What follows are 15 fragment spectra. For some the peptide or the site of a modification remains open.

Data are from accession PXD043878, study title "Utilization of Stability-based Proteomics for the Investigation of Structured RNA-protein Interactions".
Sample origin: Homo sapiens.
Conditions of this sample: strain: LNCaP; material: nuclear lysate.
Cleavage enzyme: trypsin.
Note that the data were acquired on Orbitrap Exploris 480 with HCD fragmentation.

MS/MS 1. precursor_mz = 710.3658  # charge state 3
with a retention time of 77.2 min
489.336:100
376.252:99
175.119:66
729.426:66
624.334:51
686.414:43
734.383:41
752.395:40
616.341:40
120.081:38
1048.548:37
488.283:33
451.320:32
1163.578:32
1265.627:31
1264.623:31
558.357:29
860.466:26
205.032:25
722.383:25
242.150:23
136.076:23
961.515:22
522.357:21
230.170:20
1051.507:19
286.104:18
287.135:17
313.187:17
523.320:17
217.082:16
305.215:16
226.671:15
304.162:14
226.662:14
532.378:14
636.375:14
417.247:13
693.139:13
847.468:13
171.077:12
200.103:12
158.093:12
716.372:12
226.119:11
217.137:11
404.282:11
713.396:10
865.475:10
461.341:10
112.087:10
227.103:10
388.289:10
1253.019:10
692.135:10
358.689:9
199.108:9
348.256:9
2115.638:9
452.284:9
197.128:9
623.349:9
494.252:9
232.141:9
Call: (tmtpro)-ALC(diox)QITDSTMLQAIER (0.90)
Elemental formula: C82[13C]7H154N22[15N]2O31S2
Matched intensity: 62%
Fragment assignments: y1 +R (175.119) | y2 +E (304.162) | y3 +I (417.247) | y4 +A (488.283) | y5 +Q (616.341) | y6 +L (729.426) | y7 +M (860.466) | y8 +T (961.515) | y9 +S (1048.548) | y10 +D (1163.578) | y11 +T (1264.623) | b1 +(tmtpro)-A (376.252) | b2 +L (489.336) | b3 +C(diox) (624.334) | b4 +Q (752.395) | b5 +I (865.475) | y1-NH3 (158.093) | y2-NH3 (287.135) | b4-H2O (734.383) | b5-H2O (847.468) | a1 (348.256) | a2 (461.341) | internal QA (200.103) | internal TD (217.082) | internal QI (242.150) | internal LQA (313.187) | imm(R-NH3) (112.087) | intact tag (305.215) | y11 isotope (1265.627)

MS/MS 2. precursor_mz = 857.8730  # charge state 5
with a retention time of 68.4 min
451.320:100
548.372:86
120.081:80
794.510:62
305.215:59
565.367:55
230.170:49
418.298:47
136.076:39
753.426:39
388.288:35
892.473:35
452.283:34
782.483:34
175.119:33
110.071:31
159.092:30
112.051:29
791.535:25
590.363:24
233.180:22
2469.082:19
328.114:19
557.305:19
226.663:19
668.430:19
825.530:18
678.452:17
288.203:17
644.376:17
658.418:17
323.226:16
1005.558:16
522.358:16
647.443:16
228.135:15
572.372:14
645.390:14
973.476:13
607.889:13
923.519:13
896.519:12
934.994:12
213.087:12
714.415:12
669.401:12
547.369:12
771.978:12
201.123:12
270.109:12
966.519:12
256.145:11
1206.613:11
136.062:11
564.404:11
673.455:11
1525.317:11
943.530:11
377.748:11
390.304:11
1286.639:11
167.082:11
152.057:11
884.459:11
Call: (tmtpro)-FIPDDITFDDEPK(tmtpro)DVASEVNLTAYK(tmtpro)PK(tmtpro) with an M+1 precursor (0.90)
Elemental formula: C171[13C]28H311N35[15N]8O59
Matched intensity: 39%
Fragment assignments: y1 +K(tmtpro) (451.320) | y2 +P (548.372) | y4(2+) +YK(tmtpro) (572.372) | y5(2+) +A (607.889) | y6(2+) +T (658.418) | y8(2+) +NL (771.978) | b1 +(tmtpro)-F (452.283) | b2 +I (565.367) | b5 +PDD (892.473) | b6 +I (1005.558) | internal PDD (328.114) | internal PK(tmtpro)D (645.390) | imm(F) (120.081) | imm(Y) (136.076) | intact tag (305.215)

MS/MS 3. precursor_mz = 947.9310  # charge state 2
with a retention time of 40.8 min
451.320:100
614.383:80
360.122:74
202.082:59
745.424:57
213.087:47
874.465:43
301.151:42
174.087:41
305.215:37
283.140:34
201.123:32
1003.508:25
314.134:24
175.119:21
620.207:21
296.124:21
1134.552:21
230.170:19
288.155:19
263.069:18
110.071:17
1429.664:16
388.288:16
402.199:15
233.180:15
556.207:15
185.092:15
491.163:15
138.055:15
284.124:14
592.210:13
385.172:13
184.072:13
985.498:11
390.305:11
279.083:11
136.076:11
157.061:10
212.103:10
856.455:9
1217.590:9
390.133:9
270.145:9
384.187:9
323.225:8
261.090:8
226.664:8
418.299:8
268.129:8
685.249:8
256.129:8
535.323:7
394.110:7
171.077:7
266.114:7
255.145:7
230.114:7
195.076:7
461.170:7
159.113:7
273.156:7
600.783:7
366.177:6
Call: NSVTPDM(ox)MEEMYK(tmtpro) (0.98)
Elemental formula: C73[13C]7H128N16[15N]2O28S3
Matched intensity: 79%
Fragment assignments: y1 +K(tmtpro) (451.320) | y2 +Y (614.383) | y3 +M (745.424) | y4 +E (874.465) | y5 +E (1003.508) | y6 +M (1134.552) | b2 +NS (202.082) | b3 +V (301.151) | b4 +T (402.199) | y4-H2O (856.455) | y5-H2O (985.498) | y7-CH4SO (1217.590) | y9-CH4SO (1429.664) | b2-H2O (184.072) | b3-H2O (283.140) | b3-NH3 (284.124) | b4-H2O (384.187) | b4-NH3 (385.172) | a2 (174.087) | a3 (273.156) | internal PD-CO (185.092) | internal VT (201.123) | internal PD (213.087) | internal ME (261.090) | internal DM(ox) (263.069) | internal SVT-H2O (270.145) | internal M(ox)M (279.083) | internal SVT (288.155) | internal TPD-H2O (296.124) | internal TPD (314.134) | internal PDM(ox) (360.122) | internal MEE (390.133) | internal DM(ox)M (394.110) | internal TPDM(ox) (461.170) | internal PDM(ox)M (491.163) | internal PDM(ox)ME (620.207) | imm(Y) (136.076) | intact tag (305.215)

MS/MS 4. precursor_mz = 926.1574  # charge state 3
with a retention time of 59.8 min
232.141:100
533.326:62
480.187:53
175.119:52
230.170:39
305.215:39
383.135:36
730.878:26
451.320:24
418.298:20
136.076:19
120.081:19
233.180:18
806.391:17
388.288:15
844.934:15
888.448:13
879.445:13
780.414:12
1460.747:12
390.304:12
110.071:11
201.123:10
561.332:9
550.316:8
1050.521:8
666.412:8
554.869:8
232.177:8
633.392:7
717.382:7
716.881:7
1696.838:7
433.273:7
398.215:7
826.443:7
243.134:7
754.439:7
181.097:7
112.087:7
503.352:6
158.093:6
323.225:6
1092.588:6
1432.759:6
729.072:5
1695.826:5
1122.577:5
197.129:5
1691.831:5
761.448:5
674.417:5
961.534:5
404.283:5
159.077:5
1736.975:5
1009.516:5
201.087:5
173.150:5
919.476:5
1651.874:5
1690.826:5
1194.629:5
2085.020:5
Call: (tmtpro)-LDPTGTFEK(tmtpro)EMIGRIPC(triox)GR (0.90)
Elemental formula: C107[13C]14H200N28[15N]4O37S2
Matched intensity: 50%
Fragment assignments: y1 +R (175.119) | y2 +G (232.141) | y3 +C(triox) (383.135) | y4 +P (480.187) | y7 +GRI (806.391) | y8 +I (919.476) | y9 +M (1050.521) | y17(2+) (1122.577) | b1 +(tmtpro)-L (418.298) | b2 +D (533.326) | y1-NH3 (158.093) | a1 (390.304) | internal TG (159.077) | imm(R-NH3) (112.087) | imm(F) (120.081) | intact tag (305.215)

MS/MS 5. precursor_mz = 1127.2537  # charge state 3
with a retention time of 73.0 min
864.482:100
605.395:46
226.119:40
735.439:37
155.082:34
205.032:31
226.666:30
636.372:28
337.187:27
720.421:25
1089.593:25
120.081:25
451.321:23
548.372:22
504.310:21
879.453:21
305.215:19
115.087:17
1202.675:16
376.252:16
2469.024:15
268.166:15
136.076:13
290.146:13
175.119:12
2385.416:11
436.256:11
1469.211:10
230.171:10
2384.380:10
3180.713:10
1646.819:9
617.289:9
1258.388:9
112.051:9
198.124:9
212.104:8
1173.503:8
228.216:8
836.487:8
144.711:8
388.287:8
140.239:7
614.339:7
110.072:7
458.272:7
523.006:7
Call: (tmtpro)-MSLVEPQIPGISIPTDTSNM(ox)DLN(deam)GPK(tmtpro) (0.90)
Elemental formula: C134[13C]14H245N31[15N]4O49S2
Matched intensity: 45%
Fragment assignments: y1 +K(tmtpro) (451.321) | y2 +P (548.372) | y3 +G (605.395) | y4 +N(deam) (720.421) | b1 +(tmtpro)-M (436.256) | b3 +SL (636.372) | b4 +V (735.439) | b5 +E (864.482) | b7 +PQ (1089.593) | b8 +I (1202.675) | y13-CH4SO (1646.819) | a5 (836.487) | internal IPG (268.166) | intact tag (305.215)

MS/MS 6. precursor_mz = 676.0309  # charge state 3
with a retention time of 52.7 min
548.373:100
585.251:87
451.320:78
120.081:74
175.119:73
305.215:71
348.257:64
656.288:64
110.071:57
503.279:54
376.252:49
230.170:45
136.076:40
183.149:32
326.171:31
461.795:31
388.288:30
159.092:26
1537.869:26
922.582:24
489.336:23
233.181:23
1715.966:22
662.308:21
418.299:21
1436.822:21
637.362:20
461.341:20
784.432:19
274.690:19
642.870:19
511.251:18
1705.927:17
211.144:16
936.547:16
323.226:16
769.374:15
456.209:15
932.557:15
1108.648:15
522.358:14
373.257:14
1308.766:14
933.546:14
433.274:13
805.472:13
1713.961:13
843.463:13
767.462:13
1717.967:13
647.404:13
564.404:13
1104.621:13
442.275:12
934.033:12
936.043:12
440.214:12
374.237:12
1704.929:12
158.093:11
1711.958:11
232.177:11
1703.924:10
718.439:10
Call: (tmtpro)-C(triox)EALAGAPLDNAPK(tmtpro) (0.40)
Fragment assignments: y1 +K(tmtpro) (451.320) | y2 +P (548.373) | y2(2+) (274.690) | b1 +(tmtpro)-C(triox) (456.209) | b2 +E (585.251) | b3 +A (656.288) | b4 +L (769.374) | internal PLD (326.171) | internal PLDN (440.214) | internal PLDNA (511.251) | intact tag (305.215)

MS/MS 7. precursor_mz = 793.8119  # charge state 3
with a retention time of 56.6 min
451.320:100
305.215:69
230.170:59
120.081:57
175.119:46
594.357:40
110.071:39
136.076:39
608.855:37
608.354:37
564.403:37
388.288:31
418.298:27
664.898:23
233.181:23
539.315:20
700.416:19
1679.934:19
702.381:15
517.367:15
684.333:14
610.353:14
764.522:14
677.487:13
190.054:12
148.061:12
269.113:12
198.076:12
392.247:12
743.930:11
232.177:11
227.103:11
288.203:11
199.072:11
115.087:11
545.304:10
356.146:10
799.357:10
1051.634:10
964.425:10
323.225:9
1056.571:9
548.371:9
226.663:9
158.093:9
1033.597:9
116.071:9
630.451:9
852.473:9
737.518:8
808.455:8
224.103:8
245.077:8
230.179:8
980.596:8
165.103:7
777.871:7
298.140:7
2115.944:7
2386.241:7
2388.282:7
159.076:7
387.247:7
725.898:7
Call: (tmtpro)-K(tmtpro)YD(-h2o)AFLASESLIK(tmtpro) (0.85)
Elemental formula: C93[13C]21H182N18[15N]6O29
Matched intensity: 42%
Fragment assignments: y1 +K(tmtpro) (451.320) | y2 +I (564.403) | y3 +L (677.487) | y4 +S (764.522) | y6 +SE (980.596) | y7 +A (1051.634) | b1 +(tmtpro)-K(tmtpro) (737.518) | b5(2+) (608.354) | b6(2+) +L (664.898) | b7(2+) +A (700.416) | b8(2+) +S (743.930) | b9(2+) +E (808.455) | imm(F) (120.081) | imm(Y) (136.076) | intact tag (305.215) | b5(2+) isotope (608.855)

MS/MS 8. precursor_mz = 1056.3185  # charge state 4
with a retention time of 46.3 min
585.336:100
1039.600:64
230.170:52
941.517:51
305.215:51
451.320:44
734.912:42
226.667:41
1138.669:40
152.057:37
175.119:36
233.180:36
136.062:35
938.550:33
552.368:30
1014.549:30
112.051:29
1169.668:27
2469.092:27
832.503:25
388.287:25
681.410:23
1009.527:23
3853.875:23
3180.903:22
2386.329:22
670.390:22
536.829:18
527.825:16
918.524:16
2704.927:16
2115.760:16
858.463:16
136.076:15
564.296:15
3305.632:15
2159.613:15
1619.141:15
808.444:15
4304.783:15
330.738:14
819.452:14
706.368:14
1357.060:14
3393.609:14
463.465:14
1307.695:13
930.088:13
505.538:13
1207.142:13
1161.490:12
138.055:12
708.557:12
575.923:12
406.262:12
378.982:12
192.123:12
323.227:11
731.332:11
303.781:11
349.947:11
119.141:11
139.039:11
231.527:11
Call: (tmtpro)-TK(tmtpro)SEN(deam)GLEFTSSGSANTETTK(tmtpro)VTGSLETK(tmtpro) (0.90)
Elemental formula: C156[13C]28H305N37[15N]8O65
Matched intensity: 36%
Fragment assignments: y1 +K(tmtpro) (451.320) | y2 +T (552.368) | y3 +E (681.410) | y6 +GSL (938.550) | y7 +T (1039.600) | y8 +V (1138.669) | b1 +(tmtpro)-T (406.262) | b4(2+) +K(tmtpro)SE (527.825) | b5 +N(deam) (1169.668) | b5(2+) (585.336) | b7(2+) +GL (670.390) | b8(2+) +E (734.912) | b9(2+) +F (808.444) | b14-NH3(2+) (1009.527) | intact tag (305.215)

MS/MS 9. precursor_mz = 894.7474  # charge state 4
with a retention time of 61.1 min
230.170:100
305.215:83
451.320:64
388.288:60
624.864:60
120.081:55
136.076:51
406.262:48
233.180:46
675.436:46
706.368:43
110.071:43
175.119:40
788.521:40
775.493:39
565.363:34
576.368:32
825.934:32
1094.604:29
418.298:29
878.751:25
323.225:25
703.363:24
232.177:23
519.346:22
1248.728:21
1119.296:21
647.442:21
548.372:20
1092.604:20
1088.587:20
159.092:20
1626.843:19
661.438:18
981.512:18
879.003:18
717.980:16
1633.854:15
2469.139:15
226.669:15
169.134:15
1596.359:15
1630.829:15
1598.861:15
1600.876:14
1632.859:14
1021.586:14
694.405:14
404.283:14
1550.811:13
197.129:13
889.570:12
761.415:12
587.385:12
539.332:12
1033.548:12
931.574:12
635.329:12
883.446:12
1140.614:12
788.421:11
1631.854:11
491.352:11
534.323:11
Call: (tmtpro)-TIGVITK(tmtpro)LDLM(ox)DEGTDARDVLENK(tmtpro) with an M+1 precursor (0.99)
Elemental formula: C136[13C]21H267N33[15N]6O51S
Matched intensity: 42%
Fragment assignments: y1 +K(tmtpro) (451.320) | y2 +N (565.363) | y3 +E (694.405) | y6 +DVL (1021.586) | y8 +AR (1248.728) | y8(2+) (624.864) | y11(2+) +GTD (761.415) | y12(2+) +E (825.934) | y13(2+) +D (883.446) | b1 +(tmtpro)-T (406.262) | b2 +I (519.346) | b3 +G (576.368) | b4 +V (675.436) | b5 +I (788.521) | b6 +T (889.570) | b7(2+) +K(tmtpro) (661.438) | b8(2+) +L (717.980) | b9(2+) +D (775.493) | y12-H2O (1632.859) | a2 (491.352) | a3 (548.372) | a4 (647.442) | intact tag (305.215) | y12-H2O isotope (1633.854)

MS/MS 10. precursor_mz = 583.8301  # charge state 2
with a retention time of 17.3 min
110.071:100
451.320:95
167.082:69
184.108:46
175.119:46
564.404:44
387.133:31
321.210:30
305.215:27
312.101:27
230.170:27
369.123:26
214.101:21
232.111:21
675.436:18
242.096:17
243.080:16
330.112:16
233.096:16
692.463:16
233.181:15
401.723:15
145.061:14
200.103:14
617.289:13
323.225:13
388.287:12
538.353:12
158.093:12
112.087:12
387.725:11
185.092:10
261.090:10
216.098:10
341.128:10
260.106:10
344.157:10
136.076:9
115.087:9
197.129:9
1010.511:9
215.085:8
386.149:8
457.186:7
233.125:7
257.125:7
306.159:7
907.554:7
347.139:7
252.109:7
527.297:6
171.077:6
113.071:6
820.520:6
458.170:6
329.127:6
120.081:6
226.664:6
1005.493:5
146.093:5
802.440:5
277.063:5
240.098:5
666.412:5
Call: QMSGAQIK(tmtpro) (0.99)
Elemental formula: C43[13C]7H88N12[15N]2O15S
Matched intensity: 35%
Fragment assignments: y1 +K(tmtpro) (451.320) | y2 +I (564.404) | y3 +Q (692.463) | y5 +GA (820.520) | y6 +S (907.554) | b2 +QM (260.106) | b3 +S (347.139) | y3-NH3 (675.436) | b2-H2O (242.096) | b2-NH3 (243.080) | b3-H2O (329.127) | b3-NH3 (330.112) | b4-H2O (386.149) | b4-NH3 (387.133) | b5-H2O (457.186) | b5-NH3 (458.170) | a2 (232.111) | internal SGA (216.098) | internal GAQ (257.125) | internal SGAQ (344.157) | intact tag (305.215)

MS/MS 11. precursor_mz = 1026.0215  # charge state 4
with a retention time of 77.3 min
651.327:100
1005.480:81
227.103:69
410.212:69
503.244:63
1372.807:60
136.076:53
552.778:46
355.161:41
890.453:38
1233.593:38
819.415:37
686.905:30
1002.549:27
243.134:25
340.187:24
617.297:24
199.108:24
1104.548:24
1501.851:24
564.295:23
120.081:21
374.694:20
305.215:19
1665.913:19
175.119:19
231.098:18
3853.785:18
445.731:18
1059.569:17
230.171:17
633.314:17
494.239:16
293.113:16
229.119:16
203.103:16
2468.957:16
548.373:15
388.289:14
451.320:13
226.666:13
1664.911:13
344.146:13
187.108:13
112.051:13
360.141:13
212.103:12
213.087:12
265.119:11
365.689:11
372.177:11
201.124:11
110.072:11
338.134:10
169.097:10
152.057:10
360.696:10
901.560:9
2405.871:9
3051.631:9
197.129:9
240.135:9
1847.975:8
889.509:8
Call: (tmtpro)-GSDSPAADVEIEYVTEEPEIYEPNFIFFK(tmtpro)R with an M+1 precursor (0.90)
Elemental formula: C176[13C]14H281N37[15N]4O59
Matched intensity: 67%
Fragment assignments: y1 +R (175.119) | y4 +FFK(tmtpro) (901.560) | y8 (1372.807) | y8(2+) (686.905) | y9 +E (1501.851) | y10 +Y (1664.911) | y11(2+) +I (889.509) | y13(2+) +PE (1002.549) | b3 +(tmtpro)-GSD (564.295) | b4 +S (651.327) | b6 +PA (819.415) | b7 +A (890.453) | b8 +D (1005.480) | b9 +V (1104.548) | b10 +E (1233.593) | b4-H2O (633.314) | internal PA (169.097) | internal EP-CO (199.108) | internal VT (201.124) | internal TE-CO (203.103) | internal PN (212.103) | internal TE-H2O (213.087) | internal EP (227.103) | internal VE (229.119) | internal TE (231.098) | internal PAA (240.135) | internal EI (243.134) | internal EY-CO (265.119) | internal EY (293.113) | internal PEI (340.187) | internal DVE (344.146) | internal PAAD (355.161) | internal TEE (360.141) | internal EIE (372.177) | imm(F) (120.081) | imm(Y) (136.076) | intact tag (305.215) | y10 isotope (1665.913)

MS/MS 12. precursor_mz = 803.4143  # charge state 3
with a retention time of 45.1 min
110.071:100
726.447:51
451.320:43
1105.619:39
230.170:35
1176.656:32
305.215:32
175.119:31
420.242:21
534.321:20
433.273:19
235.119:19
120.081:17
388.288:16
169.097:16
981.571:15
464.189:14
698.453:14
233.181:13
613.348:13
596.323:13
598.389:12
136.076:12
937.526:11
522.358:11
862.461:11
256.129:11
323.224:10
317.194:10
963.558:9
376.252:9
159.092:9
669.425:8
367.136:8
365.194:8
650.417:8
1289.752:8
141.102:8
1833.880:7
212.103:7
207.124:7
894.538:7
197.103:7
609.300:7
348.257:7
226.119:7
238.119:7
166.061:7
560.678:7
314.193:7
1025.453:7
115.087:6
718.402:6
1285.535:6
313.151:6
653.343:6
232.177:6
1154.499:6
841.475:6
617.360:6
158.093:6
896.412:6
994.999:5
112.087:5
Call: (tmtpro)-N(deam)GITK(tmtpro)MEESAEYEAAR (0.90)
Elemental formula: C90[13C]14H168N22[15N]4O36S
Matched intensity: 17%
Fragment assignments: y1 +R (175.119) | y3 +AA (317.194) | y5 +YE (609.300) | y8 +SAE (896.412) | y9 +E (1025.453) | y10 +E (1154.499) | y11 +M (1285.535) | y15(2+) (994.999) | b1 +(tmtpro)-N(deam) (420.242) | y1-NH3 (158.093) | imm(R-NH3) (112.087) | imm(Y) (136.076) | intact tag (305.215)

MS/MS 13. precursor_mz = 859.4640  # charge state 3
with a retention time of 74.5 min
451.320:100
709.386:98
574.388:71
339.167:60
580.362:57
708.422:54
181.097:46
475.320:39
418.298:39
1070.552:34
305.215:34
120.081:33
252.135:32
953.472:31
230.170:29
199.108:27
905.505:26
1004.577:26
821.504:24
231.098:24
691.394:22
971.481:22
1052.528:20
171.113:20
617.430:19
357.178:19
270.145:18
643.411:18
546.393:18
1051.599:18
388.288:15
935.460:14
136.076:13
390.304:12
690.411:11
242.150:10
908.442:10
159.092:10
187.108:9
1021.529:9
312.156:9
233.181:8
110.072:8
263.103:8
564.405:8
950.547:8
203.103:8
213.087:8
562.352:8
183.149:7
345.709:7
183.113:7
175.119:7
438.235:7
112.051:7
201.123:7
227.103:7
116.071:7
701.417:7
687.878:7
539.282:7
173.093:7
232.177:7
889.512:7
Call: (tmtpro)-LGVC(diox)FDVPTASVTEIQEK(tmtpro) (0.90)
Elemental formula: C101[13C]14H188N22[15N]4O37S
Matched intensity: 73%
Fragment assignments: y1 +K(tmtpro) (451.320) | y2 +E (580.362) | y3 +Q (708.422) | y4 +I (821.504) | y5 +E (950.547) | y6 +T (1051.599) | b1 +(tmtpro)-L (418.298) | b2 +G (475.320) | b3 +V (574.388) | b4 +C(diox) (709.386) | b6 +FD (971.481) | b7 +V (1070.552) | y2-H2O (562.352) | y3-H2O (690.411) | y3-NH3 (691.394) | y3-H2O(2+) (345.709) | b6-H2O (953.472) | a1 (390.304) | a3 (546.393) | internal PT-CO (171.113) | internal TA (173.093) | internal PT-H2O (181.097) | internal VT-H2O (183.113) | internal SV (187.108) | internal PT (199.108) | internal VT (201.123) | internal TE-CO (203.103) | internal TE-H2O (213.087) | internal TE (231.098) | internal IQ (242.150) | internal PTA-H2O (252.135) | internal FD (263.103) | internal PTA (270.145) | internal DVP (312.156) | internal PTAS (357.178) | imm(F) (120.081) | intact tag (305.215)

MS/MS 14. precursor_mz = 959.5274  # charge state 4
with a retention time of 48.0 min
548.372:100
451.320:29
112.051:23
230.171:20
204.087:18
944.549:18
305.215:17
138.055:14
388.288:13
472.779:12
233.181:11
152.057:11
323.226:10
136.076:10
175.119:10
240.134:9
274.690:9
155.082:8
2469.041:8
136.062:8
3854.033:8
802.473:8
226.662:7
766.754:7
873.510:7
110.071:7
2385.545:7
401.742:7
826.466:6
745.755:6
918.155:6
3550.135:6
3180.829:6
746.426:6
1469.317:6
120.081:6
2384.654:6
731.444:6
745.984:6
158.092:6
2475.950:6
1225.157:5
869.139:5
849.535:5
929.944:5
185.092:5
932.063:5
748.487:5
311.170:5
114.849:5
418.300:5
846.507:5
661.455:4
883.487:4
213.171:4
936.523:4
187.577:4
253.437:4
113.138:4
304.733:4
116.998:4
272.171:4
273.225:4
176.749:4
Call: (tmtpro)-K(tmtpro)SFSK(tmtpro)EELM(ox)SSDLEETAGSTSIPK(tmtpro) with an M+1 precursor (0.90)
Elemental formula: C142[13C]28H281N31[15N]8O56S
Matched intensity: 32%
Fragment assignments: y1 +K(tmtpro) (451.320) | y2 +P (548.372) | y2(2+) (274.690) | y3 +I (661.455) | y4 +S (748.487) | y5 +T (849.535) | b5(2+) (745.984) | b12(3+) (766.754) | imm(F) (120.081) | intact tag (305.215)

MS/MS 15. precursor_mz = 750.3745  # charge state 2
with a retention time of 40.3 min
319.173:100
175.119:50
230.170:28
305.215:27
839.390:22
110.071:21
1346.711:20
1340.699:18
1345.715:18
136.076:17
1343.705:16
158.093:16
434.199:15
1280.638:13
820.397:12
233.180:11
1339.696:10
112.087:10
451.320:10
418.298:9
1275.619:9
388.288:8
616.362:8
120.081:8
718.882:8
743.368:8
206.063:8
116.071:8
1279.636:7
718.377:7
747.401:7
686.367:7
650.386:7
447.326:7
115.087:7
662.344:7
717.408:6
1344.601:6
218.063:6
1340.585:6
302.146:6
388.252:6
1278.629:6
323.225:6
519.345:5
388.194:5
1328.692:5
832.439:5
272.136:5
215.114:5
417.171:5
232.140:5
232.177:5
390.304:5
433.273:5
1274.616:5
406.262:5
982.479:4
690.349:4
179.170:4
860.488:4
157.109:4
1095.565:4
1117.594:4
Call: (tmtpro)-M(ox)IDMLAAN(deam)SGR (0.98)
Elemental formula: C55[13C]7H107N15[15N]2O21S2
Matched intensity: 42%
Fragment assignments: y1 +R (175.119) | y2 +G (232.140) | y3 +S (319.173) | y4 +N(deam) (434.199) | y8 (820.397) | y1-H2O (157.109) | y1-NH3 (158.093) | y2-NH3 (215.114) | y3-NH3 (302.146) | y4-NH3 (417.171) | b3-CH4SO (616.362) | b4-CH4SO (747.401) | b5-CH4SO (860.488) | b8-CH4SO (1117.594) | p-CH4SO(2+) (718.377) | imm(R-NH3) (112.087) | intact tag (305.215) | p-CH4SO(2+) isotope (718.882)